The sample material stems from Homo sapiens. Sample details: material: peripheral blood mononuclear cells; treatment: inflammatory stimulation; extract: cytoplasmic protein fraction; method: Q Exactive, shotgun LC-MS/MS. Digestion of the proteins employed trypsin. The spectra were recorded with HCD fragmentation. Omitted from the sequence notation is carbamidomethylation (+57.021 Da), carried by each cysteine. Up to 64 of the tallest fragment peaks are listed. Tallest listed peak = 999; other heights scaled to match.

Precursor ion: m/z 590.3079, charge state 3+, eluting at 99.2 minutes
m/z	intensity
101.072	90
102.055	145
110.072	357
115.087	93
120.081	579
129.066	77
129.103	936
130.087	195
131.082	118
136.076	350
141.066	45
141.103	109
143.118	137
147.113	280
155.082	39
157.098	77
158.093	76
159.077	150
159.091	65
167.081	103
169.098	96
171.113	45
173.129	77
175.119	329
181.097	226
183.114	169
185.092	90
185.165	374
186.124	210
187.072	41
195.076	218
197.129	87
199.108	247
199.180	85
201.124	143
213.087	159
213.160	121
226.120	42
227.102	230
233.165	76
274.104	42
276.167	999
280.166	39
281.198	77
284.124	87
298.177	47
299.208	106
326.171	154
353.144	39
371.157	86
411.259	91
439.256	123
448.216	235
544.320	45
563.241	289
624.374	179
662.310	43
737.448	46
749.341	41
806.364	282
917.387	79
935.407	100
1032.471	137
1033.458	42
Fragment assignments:
- y1 +R, 175.119
- y2 +T, 276.167
- y4 +GD, 448.216
- y5 +D, 563.241
- y6 +V, 662.310
- y7 +S, 749.341
- y8 +G, 806.364
- y9 +E, 935.407
- b2 +GK, 186.124
- b3 +I, 299.208
- b6 +PN(deam)L, 624.374
- y1-NH3, 158.093
- b2-NH3, 169.098
- b3-H2O, 281.198
- b3-H2O++, 141.103
- internal-EGS, 274.104
- internal-PEG, 284.124
- internal-IPN(deam), 326.171
- internal-PEGS, 371.157
- internal-IPN(deam)L, 439.256
- Imm-E, 102.055
Peptide: GKIPN(deam)LLPEGSVDGDTR
P(correct): 99%
Other contenders: none close
Mods: deamidation on N5
Chemical formula: C75H125N21O28
Theoretical neutral mass: 1767.9003 Da
Error: +0.9 ppm
Matched intensity: 36%
Source protein: Plasminogen activator inhibitor 2 (SERPINB2, P05120)
Location: 179-195
Species: Homo sapiens